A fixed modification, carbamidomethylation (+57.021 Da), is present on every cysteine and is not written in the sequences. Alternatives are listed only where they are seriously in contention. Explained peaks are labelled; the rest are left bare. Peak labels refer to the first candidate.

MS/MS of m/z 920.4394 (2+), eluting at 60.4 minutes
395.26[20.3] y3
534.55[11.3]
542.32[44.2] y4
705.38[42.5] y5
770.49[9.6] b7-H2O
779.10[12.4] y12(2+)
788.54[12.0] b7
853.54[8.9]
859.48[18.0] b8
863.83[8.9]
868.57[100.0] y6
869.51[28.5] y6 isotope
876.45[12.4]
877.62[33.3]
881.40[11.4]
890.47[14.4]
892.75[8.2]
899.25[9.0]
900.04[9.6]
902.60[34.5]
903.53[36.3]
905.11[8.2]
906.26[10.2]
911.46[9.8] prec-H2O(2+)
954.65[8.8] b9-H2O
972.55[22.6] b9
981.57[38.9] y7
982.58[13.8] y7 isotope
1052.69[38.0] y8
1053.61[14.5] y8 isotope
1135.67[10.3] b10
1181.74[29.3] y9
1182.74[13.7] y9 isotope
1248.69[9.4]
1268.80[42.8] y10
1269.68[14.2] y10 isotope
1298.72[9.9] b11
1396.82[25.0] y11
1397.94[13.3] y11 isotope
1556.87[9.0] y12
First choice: LGLCQSEAIYYFYGR
Probability correct: 99%
Could also be: n/a
Modified residues: only the fixed ones | Theoretical neutral mass: 1838.8662 Da | Precursor mass error: -1.0 ppm | Backbone bonds with an ion: 10 of 14 | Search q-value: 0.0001 | Protein: Uncharacterized protein (Tb05.1P6.140, Q57ZS6) | Species: Trypanosoma brucei

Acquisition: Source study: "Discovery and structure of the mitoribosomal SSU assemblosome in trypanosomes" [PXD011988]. Source organism: Trypanosoma brucei brucei TREU927. Sample details: strain: TREU927; material: affinity-purified mitoribosomal small subunit assembly intermediate. Protein digestion was performed with trypsin. Data were collected on LTQ Orbitrap Elite. Expect fragment mass errors of up to 0.5 m/z.